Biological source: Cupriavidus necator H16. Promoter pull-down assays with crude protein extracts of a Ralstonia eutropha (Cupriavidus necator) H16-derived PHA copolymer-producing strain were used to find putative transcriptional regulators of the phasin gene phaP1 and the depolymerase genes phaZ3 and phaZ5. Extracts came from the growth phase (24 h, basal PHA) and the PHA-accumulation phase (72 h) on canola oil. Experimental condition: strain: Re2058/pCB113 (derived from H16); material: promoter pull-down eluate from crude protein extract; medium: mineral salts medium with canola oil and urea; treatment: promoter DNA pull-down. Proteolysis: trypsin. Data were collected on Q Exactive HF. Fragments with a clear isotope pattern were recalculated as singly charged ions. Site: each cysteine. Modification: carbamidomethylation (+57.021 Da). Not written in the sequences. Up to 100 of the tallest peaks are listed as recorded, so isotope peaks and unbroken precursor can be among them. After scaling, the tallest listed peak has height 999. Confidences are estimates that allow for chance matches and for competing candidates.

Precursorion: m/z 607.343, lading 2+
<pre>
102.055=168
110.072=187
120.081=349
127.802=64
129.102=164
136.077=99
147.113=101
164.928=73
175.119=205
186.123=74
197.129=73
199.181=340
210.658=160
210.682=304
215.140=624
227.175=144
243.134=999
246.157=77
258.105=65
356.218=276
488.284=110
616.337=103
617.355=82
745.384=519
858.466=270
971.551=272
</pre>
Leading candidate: LELIEQEIAR - very high, 99%
Modifications: none; Molecular formula: C53H92N14O18; Calculated mass: 1212.6714 Da; Bonds covered: 7 of 9; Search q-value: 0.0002; Protein match: Chaperone protein ClpB (clpB1, Q0K9H5); Neutral mass: 1212.671 Da; Order taken from the database: L1-E2, E7-I8
Peak assignments: 102.055 = imm E; 175.119 = y1+; 199.181 = int(LI-CO); 215.140 = a2+; 227.175 = int(LI); 243.134 = b2+; 246.157 = y2+; 356.218 = b3+; 488.284 = y4+; 616.337 = y5+; 745.384 = y6+; 858.466 = y7+; 971.551 = y8+